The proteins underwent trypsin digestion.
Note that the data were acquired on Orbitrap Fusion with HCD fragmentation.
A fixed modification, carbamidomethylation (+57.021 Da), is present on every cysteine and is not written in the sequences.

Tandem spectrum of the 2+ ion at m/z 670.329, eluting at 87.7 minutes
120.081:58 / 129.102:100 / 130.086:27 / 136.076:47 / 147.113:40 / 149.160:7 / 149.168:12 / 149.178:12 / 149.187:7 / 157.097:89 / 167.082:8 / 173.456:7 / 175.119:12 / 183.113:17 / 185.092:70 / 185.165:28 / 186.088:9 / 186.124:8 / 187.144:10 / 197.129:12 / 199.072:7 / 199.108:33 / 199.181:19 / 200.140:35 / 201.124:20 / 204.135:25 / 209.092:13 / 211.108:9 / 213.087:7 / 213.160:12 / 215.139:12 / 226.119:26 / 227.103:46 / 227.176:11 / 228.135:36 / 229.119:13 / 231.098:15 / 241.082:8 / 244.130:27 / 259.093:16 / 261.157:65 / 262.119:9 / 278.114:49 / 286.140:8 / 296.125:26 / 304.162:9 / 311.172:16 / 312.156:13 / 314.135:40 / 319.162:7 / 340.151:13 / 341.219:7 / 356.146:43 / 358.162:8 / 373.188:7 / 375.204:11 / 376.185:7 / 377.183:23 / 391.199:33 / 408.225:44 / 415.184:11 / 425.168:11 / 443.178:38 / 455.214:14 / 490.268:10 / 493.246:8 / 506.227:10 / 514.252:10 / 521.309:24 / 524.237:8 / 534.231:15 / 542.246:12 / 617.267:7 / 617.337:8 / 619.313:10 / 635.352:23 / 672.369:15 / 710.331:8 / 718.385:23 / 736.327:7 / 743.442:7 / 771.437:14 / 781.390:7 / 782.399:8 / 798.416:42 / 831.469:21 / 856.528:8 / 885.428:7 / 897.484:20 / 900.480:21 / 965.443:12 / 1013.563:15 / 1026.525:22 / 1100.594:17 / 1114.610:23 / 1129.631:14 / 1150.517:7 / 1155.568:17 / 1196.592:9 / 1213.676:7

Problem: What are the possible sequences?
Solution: {"SPEEVYNLFNK": "99%"}

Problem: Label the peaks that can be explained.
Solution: {"y1+": 147.113, "y2+": 261.157, "y3+": 408.225, "y4+": 521.309, "y5+": 635.352, "y6+": 798.416, "y7+": 897.484, "y8+": 1026.525, "y9+": 1155.568, "b2+": 185.092, "b3+": 314.135, "b4+": 443.178, "b5+": 542.246, "y1-H2O+": 129.102, "y1-NH3+": 130.086, "y2-NH3+": 244.130, "y3-NH3+": 391.199, "y6-NH3+": 781.390, "b2-H2O+": 167.082, "b3-H2O+": 296.125, "b4-H2O+": 425.168, "b5-H2O+": 524.237, "a2+": 157.097, "a3+": 286.140, "a4+": 415.184, "a5+": 514.252, "PE-CO internal": 199.108, "NL-CO internal": 200.140, "EV-CO internal": 201.124, "PE-H2O internal": 209.092, "EV-H2O internal": 211.108, "PE internal": 227.103, "NL internal": 228.135, "EV internal": 229.119, "EE-CO internal": 231.098, "EE-H2O internal": 241.082, "EE internal": 259.093, "FN internal": 262.119, "YN internal": 278.114, "EEV-H2O internal": 340.151, "PEE internal": 356.146, "EEV internal": 358.162, "NLF internal": 375.204, "VYN internal": 377.183, "PEEV internal": 455.214, "VYNL internal": 490.268, "EVYN internal": 506.227, "imm F": 120.081, "imm Y": 136.076}

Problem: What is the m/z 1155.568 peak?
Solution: It is y9+ at m/z 1155.568: the last 9 residues (EEVYNLFNK), charge 1+.

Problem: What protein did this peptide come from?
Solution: Nicotinate-nucleotide--dimethylbenzimidazole phosphoribosyltransferase (cobT, Q8RF14), residues 344 to 354.

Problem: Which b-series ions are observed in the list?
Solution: b2, b3, b4 and b5.